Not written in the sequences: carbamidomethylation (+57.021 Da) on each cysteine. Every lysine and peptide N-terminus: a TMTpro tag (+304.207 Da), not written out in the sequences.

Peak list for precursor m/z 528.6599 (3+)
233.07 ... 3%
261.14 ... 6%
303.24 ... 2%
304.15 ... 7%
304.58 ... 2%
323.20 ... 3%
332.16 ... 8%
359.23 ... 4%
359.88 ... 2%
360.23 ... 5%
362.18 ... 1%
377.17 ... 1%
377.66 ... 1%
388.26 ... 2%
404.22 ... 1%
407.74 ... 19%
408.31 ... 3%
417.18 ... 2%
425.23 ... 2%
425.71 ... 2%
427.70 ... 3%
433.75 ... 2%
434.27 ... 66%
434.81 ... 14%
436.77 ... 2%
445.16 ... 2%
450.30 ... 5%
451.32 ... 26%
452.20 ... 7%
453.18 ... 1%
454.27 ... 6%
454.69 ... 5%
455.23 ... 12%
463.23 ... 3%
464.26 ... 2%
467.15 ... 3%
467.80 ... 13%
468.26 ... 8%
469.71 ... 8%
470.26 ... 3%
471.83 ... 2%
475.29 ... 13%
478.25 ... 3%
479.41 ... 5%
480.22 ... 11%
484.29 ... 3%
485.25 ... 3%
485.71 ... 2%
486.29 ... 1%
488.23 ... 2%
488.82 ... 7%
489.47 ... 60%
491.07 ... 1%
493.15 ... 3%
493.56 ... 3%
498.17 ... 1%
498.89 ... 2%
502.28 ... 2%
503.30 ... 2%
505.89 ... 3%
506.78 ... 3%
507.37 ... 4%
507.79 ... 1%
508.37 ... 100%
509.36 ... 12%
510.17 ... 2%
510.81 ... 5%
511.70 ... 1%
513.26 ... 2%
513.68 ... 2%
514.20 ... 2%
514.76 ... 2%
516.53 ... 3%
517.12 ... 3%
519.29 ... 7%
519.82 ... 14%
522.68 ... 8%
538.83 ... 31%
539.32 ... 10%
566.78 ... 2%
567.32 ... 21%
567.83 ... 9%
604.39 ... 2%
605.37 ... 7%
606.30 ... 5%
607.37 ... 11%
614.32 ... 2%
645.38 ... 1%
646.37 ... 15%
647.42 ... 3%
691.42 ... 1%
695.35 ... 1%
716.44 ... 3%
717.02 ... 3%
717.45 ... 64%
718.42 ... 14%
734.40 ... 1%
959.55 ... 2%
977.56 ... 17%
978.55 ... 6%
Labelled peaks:
508.37: y2+
434.27: b1+ or y5++
717.45: b4+
489.47: b6++
538.83: b7++
451.32: y1+
567.32: b8++
407.74: b5++
977.56: b6+
646.37: b3+
519.82: y7++
718.42: b4+ iso1
509.36: y2+ iso1
607.37: y3+
480.22: b6-H2O++
469.71: y6++
522.68: prec-H2O+++
452.20: y1+ iso1
978.55: b6+ iso1
647.42: b3+ iso1
959.55: b6-H2O+
Call: ELVAPYVGK
Match confidence: 99%
Calculated mass: 1582.9580 Da
Error: -0.1 ppm
Bonds covered: 7 of 8
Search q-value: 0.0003
Source protein: Aminopeptidase N (KY5_2765, A0A291Q8I6)
Residues: 772-780

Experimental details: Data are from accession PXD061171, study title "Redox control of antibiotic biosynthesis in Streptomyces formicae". The origin of the sample is Streptomyces formicae. The sample: material: whole-cell biomass; medium: SFM agar; time: 5 days growth. The protease used was trypsin. Spectra were recorded on Orbitrap Eclipse using CID fragmentation. Fragment m/z values are accurate only to about 0.5.